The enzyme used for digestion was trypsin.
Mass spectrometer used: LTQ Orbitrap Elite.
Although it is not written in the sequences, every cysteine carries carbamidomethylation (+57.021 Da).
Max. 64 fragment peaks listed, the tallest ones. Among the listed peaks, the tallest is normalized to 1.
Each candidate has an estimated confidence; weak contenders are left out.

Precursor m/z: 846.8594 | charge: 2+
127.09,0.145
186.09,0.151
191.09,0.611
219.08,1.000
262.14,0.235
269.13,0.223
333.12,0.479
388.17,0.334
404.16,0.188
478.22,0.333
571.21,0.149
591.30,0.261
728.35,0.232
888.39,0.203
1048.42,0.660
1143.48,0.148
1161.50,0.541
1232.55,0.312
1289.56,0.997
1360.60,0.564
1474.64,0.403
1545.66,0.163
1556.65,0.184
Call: M(ox)ANAGAICCHLSEDK [firm, 99%]
Modifications: oxidation on M1 | Formula: C66H109N21O25S3 | Calculated monoisotopic mass: 1691.7066 Da | Measured neutral mass: 1691.704 Da
Peaks accounted for:
127.09,0.145 <none>
186.09,0.151 <internal AN>
191.09,0.611 <a2>
219.08,1.000 <b2>
262.14,0.235 <y2>
269.13,0.223 <b3-CH4SO>
333.12,0.479 <b3>
388.17,0.334 <none>
404.16,0.188 <b4>
478.22,0.333 <y4>
571.21,0.149 <internal ICCH>
591.30,0.261 <y5>
728.35,0.232 <y6>
888.39,0.203 <y7>
1048.42,0.660 <y8>
1143.48,0.148 <none>
1161.50,0.541 <y9>
1232.55,0.312 <y10>
1289.56,0.997 <y11>
1360.60,0.564 <y12>
1474.64,0.403 <y13>
1545.66,0.163 <none>
1556.65,0.184 <none>